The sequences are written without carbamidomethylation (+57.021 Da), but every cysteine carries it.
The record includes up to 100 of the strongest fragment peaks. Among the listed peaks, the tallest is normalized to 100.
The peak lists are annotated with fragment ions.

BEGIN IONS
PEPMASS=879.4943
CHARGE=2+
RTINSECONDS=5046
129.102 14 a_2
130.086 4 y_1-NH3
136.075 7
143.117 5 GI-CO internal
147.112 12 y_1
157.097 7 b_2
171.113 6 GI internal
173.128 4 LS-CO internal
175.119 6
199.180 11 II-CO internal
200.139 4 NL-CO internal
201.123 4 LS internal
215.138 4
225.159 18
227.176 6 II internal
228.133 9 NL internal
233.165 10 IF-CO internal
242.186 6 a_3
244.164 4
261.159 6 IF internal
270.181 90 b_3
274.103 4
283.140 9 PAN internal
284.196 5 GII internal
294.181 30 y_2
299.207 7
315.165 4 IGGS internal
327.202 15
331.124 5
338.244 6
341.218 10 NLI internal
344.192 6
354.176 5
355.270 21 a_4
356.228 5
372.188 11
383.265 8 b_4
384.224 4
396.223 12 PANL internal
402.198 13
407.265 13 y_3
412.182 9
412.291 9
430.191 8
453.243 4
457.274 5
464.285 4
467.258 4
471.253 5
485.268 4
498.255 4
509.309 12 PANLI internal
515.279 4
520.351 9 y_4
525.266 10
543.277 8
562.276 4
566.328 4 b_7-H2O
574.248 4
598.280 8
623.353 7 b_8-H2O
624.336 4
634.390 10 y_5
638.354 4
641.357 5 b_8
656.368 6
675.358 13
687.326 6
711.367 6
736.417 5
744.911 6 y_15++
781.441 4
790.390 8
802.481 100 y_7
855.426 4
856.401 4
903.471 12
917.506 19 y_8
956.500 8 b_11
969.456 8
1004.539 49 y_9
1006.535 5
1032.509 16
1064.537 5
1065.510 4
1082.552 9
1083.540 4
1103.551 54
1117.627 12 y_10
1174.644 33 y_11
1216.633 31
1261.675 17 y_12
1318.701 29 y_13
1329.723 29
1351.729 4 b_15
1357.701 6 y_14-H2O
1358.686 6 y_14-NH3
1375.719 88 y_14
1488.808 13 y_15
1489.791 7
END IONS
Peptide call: VGIIGGSGLSDPANLIFK, 99%
PTMs: none
Calculated monoisotopic mass: 1756.9723 Da
Precursor error: +1.0 ppm
Matched intensity: 62%
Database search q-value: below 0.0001
Taxon: Nasonia vitripennis
Measured neutral mass: 1756.974 Da
Probable second peptide in the scan: TGDGVLIAEIDLNLCR, 2+, precursor 879.96. Ions: y_1 175.119, b_3 274.103, b_4 331.124, b_5 430.191, b_6 543.277, y_4 562.276, y_5 675.358, y_6 790.390, y_7 903.471, y_8 1032.509, y_9 1103.551, y_10 1216.633, y_11 1329.723

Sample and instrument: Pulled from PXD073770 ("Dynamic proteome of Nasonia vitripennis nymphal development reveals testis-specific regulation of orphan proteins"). Sampled organism(s): Nasonia vitripennis. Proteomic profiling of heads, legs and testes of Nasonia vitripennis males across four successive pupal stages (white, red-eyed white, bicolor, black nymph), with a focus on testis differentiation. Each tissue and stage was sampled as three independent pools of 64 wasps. Protease used: trypsin. The measurements were made on Q Exactive HF.